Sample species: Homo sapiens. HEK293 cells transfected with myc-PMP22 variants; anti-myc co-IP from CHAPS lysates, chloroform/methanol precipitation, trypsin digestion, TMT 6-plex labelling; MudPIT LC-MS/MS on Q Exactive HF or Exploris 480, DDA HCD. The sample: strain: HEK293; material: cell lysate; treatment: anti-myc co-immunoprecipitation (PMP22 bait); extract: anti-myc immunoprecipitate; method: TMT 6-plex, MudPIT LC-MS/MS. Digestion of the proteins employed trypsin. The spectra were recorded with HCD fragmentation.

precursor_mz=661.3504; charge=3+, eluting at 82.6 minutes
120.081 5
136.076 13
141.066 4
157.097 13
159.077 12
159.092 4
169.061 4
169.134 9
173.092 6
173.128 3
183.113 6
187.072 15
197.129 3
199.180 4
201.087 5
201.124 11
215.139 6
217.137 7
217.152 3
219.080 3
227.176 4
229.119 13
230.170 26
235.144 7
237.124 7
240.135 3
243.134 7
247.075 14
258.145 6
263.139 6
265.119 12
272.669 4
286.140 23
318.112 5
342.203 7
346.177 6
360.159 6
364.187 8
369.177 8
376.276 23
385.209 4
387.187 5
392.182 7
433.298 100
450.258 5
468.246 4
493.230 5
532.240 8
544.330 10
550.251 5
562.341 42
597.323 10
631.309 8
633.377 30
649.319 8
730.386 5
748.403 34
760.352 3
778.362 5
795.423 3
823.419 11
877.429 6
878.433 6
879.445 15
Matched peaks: 376.276 -> y1; 433.298 -> y2; 217.152 -> y2^2+; 562.341 -> y3; 633.377 -> y4; 748.403 -> y5; 879.445 -> y6; 157.097 -> b2; 286.140 -> b3; 385.209 -> b4; 649.319 -> b6; 877.429 -> b8; 544.330 -> y3-H2O; 272.669 -> y3-H2O^2+; 468.246 -> b5-H2O; 631.309 -> b6-H2O; 258.145 -> a3; 159.077 -> int. GE-CO; 169.061 -> int. GE-H2O; 173.092 -> int. AE-CO; 173.128 -> int. VT-CO; 183.113 -> int. VT-H2O; 187.072 -> int. GE; 199.180 -> int. LL-CO; 201.087 -> int. AE; 201.124 -> int. VT; 215.139 -> int. EL-CO; 219.080 -> int. MD-CO; 227.176 -> int. LL; 229.119 -> int. EV; 235.144 -> int. YV-CO; 237.124 -> int. TY-CO; 243.134 -> int. EL; 247.075 -> int. MD; 263.139 -> int. YV; 265.119 -> int. TY; 318.112 -> int. MDA; 342.203 -> int. VEL; 346.177 -> int. VTY-H2O; 360.159 -> int. LMD; 364.187 -> int. VTY; 387.187 -> int. GEVT; 392.182 -> int. YVE; 493.230 -> int. EVTY; 136.076 -> Imm-Y; 230.170 -> cleaved tag; 878.433 -> b8 isotope
Possible identities:
1. VGEVTYVELLMDAEGK(+229.16)	secure, 98%
Matched intensity: 85% | Bonds covered: 11 of 15 | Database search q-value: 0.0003 | Protein: Heterogeneous nuclear ribonucleoprotein M (HNRNPM, P52272) | Organism: Homo sapiens | Neutral mass: 1981.029 Da | Order not fixed by the main ion series: V1-G2, T5-Y6, V7-E8